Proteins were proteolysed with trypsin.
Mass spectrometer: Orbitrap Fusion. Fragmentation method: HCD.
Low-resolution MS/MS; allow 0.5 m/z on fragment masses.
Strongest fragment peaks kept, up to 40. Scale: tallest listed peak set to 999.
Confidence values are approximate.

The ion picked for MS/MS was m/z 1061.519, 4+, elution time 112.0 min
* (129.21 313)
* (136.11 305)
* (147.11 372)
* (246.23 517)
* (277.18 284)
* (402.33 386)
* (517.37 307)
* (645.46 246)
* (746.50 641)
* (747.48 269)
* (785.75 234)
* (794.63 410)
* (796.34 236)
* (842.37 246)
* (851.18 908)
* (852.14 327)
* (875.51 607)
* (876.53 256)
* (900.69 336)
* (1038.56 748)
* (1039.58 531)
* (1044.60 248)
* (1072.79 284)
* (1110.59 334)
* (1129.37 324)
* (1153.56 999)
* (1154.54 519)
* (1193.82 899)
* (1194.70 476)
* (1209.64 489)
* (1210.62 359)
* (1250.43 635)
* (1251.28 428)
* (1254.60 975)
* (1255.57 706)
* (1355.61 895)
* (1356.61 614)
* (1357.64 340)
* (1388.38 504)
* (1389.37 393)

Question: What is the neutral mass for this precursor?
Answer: 4242.047 Da. Working: subtract the proton mass 1.00728 from the m/z, then multiply by 4.

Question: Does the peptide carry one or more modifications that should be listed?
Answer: No modification to report.

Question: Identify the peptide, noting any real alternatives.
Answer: AKDPDIGENGLVTYNIVDGDGIELFEITTDYETQDGVVK (confidence 99%)

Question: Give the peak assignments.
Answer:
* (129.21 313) y(1)-H2O
* (136.11 305) immonium Y
* (147.11 372) y(1)
* (246.23 517) y(2)
* (277.18 284) ?
* (402.33 386) y(4)
* (517.37 307) y(5)
* (645.46 246) y(6)
* (746.50 641) y(7)
* (747.48 269) y(7)+i
* (785.75 234) ?
* (794.63 410) b(15)^2
* (796.34 236) ?
* (842.37 246) ?
* (851.18 908) b(16)^2
* (852.14 327) ?
* (875.51 607) y(8)
* (876.53 256) y(8)+i
* (900.69 336) b(17)^2
* (1038.56 748) y(9)
* (1039.58 531) y(9)+i
* (1044.60 248) ?
* (1072.79 284) b(21)^2
* (1110.59 334) b(11)
* (1129.37 324) b(22)^2
* (1153.56 999) y(10)
* (1154.54 519) y(10)+i
* (1193.82 899) b(23)^2
* (1194.70 476) ?
* (1209.64 489) b(12)
* (1210.62 359) b(12)+i
* (1250.43 635) b(24)^2
* (1251.28 428) ?
* (1254.60 975) y(11)
* (1255.57 706) y(11)+i
* (1355.61 895) y(12)
* (1356.61 614) y(12)+i
* (1357.64 340) ?
* (1388.38 504) b(26)^2
* (1389.37 393) ?

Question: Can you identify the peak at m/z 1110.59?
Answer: m/z 1110.59 is labelled b(11), which refers to the first 11 residues (AKDPDIGENGL), charge 1+.

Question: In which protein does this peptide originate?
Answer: Cadherin-11 (Cdh11, P55288), residues 292 to 330.